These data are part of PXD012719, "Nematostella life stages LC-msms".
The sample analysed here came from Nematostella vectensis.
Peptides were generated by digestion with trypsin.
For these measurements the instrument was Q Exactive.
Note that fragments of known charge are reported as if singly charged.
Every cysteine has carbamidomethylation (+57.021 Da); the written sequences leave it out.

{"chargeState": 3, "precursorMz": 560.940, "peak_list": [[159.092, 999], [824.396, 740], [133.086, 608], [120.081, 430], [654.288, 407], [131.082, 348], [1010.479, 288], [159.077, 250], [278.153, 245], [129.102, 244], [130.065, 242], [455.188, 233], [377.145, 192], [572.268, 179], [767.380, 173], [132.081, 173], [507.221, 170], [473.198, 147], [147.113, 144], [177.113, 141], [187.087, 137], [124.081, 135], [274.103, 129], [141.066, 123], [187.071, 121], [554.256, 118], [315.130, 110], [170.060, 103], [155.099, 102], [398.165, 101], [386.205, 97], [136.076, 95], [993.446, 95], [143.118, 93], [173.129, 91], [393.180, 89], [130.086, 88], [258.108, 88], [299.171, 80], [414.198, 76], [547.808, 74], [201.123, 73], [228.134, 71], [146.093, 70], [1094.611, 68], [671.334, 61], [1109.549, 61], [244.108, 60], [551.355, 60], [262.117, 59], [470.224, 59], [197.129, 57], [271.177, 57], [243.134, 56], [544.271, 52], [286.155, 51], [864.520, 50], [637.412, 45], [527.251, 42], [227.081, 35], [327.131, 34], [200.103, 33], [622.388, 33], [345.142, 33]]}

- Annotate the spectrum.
  y1 +K 147.11; y2 +M 278.15; y3 +D 393.18; y4 +N 507.22; y5 +F 654.29; y6 +L 767.38; y7 +G 824.40; y8 +W 1010.48; y9 +V 1109.55; b2 +SA 159.08; b3 +D 274.10; b4 +A 345.14; b6 +AG 473.20; b7 +V 572.27; b8 +V 671.33; y1-H2O 129.10; y1-NH3 130.09; y8-NH3 993.45; b2-H2O 141.07; b4-H2O 327.13; b5-H2O 398.17; b6-H2O 455.19; b7-H2O 554.26; a2 131.08; a7 544.27; internal-AD 187.07; internal-AAG 200.10; internal-AGV 228.13; internal-WG 244.11; internal-ADA 258.11; internal-FN 262.12; internal-VW 286.16; internal-AAGV 299.17; internal-DAAG 315.13; internal-FND 377.15; imm F 120.08; imm W 159.09

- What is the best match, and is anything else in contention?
  SADAAGVVWGLFNDMK (99%)